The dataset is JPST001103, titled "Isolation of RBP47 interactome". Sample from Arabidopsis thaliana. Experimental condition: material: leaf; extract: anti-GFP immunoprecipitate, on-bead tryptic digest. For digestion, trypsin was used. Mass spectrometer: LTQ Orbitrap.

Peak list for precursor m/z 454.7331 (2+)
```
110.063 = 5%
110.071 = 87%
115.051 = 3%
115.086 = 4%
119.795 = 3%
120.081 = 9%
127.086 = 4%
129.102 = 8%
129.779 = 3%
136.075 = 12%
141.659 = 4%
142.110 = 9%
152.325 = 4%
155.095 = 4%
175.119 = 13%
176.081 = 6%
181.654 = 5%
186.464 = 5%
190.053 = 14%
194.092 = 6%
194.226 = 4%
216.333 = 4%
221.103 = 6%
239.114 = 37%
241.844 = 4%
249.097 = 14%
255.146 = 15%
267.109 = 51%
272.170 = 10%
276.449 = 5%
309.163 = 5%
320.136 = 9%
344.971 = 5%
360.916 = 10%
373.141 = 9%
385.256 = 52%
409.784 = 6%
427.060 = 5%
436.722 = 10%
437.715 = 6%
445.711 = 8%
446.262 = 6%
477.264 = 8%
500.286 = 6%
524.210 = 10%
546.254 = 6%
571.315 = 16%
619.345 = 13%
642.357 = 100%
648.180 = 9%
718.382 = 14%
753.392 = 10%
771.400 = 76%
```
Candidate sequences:
1. HEAADLPR (prob. 0.99)
Molecular formula: C38H61N13O13
Theoretical neutral mass: 907.4512 Da
Error: +0.5 ppm
Intensity explained: 67%
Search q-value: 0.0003
Neutral mass: 907.452 Da
Stretches of unproven order: none
Peak labels: 175.12 y1, 272.17 y2, 385.26 y3, 500.29 y4, 571.32 y5, 642.36 y6, 771.40 y7, 267.11 b2, 524.21 b5, 255.15 y2-NH3, 753.39 y7-H2O, 249.10 b2-H2O, 320.14 b3-H2O, 239.11 a2, 110.07 imm(H)